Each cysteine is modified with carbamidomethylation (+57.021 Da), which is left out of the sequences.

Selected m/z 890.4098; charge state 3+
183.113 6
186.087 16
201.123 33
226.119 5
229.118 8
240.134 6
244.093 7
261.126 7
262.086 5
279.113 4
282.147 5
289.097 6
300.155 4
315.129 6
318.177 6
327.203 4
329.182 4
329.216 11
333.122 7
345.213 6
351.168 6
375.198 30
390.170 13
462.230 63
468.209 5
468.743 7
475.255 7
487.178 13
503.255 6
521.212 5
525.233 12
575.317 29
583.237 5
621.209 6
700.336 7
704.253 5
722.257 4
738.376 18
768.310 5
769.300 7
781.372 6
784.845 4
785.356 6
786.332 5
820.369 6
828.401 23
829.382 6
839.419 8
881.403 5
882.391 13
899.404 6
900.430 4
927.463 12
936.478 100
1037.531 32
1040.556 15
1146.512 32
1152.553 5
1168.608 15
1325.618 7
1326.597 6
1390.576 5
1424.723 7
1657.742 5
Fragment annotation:
318.177 → y3 +GNK
375.198 → y4 +G
462.230 → y5 +S
575.317 → y6 +L
738.376 → y7 +Y
839.419 → y8 +T
936.478 → y9 +P
468.743 → y9^2+
1037.531 → y10 +T
1325.618 → y12 +CQ
1657.742 → y16
829.382 → y16^2+
229.118 → b2 +EV
300.155 → b3 +A
786.332 → b8
899.404 → b9 +L
784.845 → y15-18^2+
820.369 → y16-18^2+
282.147 → b3-18
525.233 → b5-18
583.237 → b6-17
768.310 → b8-18
769.300 → b8-17
881.403 → b9-18
882.391 → b9-17
1326.597 → b14-18
201.123 → a2
186.087 → int(AN)
244.093 → int(NE)
262.086 → int(GGM[Oxidation])
289.097 → int(CQ)
315.129 → int(ANE)
333.122 → int(AGGM[Oxidation])
475.255 → int(PTYL)
Proposed sequence: EVANEGDALIAGGM[Oxidation]CQTPTYLSGGNK, 99%
Modified residues: oxidation on M14
Mass error: -1.2 ppm
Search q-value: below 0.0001
Source protein: Hcy-binding domain-containing protein (TRIADDRAFT_63716, B3RR62)
Protein positions: 149-174
Residues whose order the peaks leave open: E1-V2, N4-A8, A11-M14, C15-Q16, G24-K26
Likely also present: LSGVQQQLVQFNTYR, charge 2, m/z 890.97; its peaks: y5 700.336, y6 828.401, y7 927.463, y8 1040.556, y9 1168.608, y11 1424.723

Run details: This sample is of Trichoplax sp. H2 origin. Recorded for this sample: material: whole animals. Cleavage enzyme: trypsin. MS instrument: Q Exactive | fragmentation: HCD.